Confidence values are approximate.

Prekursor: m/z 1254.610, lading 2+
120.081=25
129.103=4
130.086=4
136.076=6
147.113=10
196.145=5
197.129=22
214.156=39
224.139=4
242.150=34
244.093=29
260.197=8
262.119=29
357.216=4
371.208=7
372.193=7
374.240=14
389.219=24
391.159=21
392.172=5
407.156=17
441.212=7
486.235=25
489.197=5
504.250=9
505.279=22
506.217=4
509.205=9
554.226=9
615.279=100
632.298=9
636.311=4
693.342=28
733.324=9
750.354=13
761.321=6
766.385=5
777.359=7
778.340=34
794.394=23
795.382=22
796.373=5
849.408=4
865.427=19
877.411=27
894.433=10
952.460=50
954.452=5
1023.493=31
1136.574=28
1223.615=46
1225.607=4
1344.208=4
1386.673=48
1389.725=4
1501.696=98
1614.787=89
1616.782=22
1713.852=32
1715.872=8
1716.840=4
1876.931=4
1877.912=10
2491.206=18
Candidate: QLFNEYVIDYSLASATGMMNLK, 99%
PTMs: none
Calculated monoisotopic mass: 2507.2076 Da
Share of listed intensity explained: 83%
Bonds covered: 19 of 21
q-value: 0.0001
From protein: Gluconokinase (gntK, P12011)
Protein's organism: Bacillus subtilis
Order not shown by the fragments: Q1-L2, N4-E5
Fragment matches: b5-NH3 at 615.28, y14 at 1501.70, y15 at 1614.79, y9 at 952.46, y13 at 1386.67, y12 at 1223.62, a2 at 214.16, b6-NH3 at 778.34, b2 at 242.15, y16 at 1713.85, y10 at 1023.49, int(FN) at 262.12, int(NE) at 244.09, y11 at 1136.57, y6 at 693.34, b7-NH3 at 877.41, Imm-F at 120.08, b4-NH3 at 486.24, b3 at 389.22, y7 at 794.39, y4 at 505.28, int(FNE) at 391.16, y8 at 865.43, int(NEY) at 407.16, y3 at 374.24, y1 at 147.11, b7 at 894.43, int(FNEY) at 554.23, b5 at 632.30, y2 at 260.20, b3-H2O at 371.21, b3-NH3 at 372.19, b6-H2O at 777.36, Imm-Y at 136.08, b2-H2O at 224.14, y1-H2O at 129.10, y3-NH3 at 357.22, y17 at 1876.93, y1-NH3 at 130.09, y5 at 636.31

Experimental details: The sample was prepared from Bacillus subtilis subsp. subtilis str. 168. Experimental condition: strain: 168. Protein cleavage by trypsin. Spectrometer: Q Exactive.